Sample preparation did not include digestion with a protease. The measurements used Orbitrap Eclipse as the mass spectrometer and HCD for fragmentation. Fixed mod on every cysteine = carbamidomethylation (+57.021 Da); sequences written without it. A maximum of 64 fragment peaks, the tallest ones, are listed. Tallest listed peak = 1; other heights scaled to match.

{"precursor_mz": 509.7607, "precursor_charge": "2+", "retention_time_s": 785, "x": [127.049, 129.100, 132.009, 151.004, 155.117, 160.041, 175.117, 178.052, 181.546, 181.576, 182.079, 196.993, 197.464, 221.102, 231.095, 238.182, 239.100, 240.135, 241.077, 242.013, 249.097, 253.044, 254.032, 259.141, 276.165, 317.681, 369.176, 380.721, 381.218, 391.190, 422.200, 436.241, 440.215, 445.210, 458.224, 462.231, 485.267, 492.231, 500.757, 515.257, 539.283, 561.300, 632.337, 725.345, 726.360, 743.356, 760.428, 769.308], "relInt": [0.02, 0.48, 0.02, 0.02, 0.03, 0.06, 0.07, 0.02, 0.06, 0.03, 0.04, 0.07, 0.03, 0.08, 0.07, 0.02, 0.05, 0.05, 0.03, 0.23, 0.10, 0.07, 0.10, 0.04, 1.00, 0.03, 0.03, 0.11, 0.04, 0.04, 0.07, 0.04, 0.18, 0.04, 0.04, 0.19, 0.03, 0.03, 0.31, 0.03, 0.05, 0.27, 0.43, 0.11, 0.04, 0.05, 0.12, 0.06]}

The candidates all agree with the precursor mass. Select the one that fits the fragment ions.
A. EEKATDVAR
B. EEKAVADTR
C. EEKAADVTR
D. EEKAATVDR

B - EEKAVADTR. Matched b and y ions stand at 6 for A, 10 for B, 8 for C and 6 for D.

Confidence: 99%
Annotation: 276.165 [y2], 632.337 [y6], 500.757 [prec-H2O²⁺], 561.300 [y5], 462.231 [y4], 440.215 [b4-H2O], 760.428 [y7], 725.345 [b7-H2O], 380.721 [y7²⁺], 221.102 [b4-NH3²⁺], 231.095 [a2], 175.117 [y1], 743.356 [b7], 539.283 [b5-H2O], 458.224 [b4], 259.141 [y2-NH3], 445.210 [y4-NH3], 391.190 [y3], 436.241 [y8-H2O²⁺], 369.176 [b3-H2O], 241.077 [b2-H2O]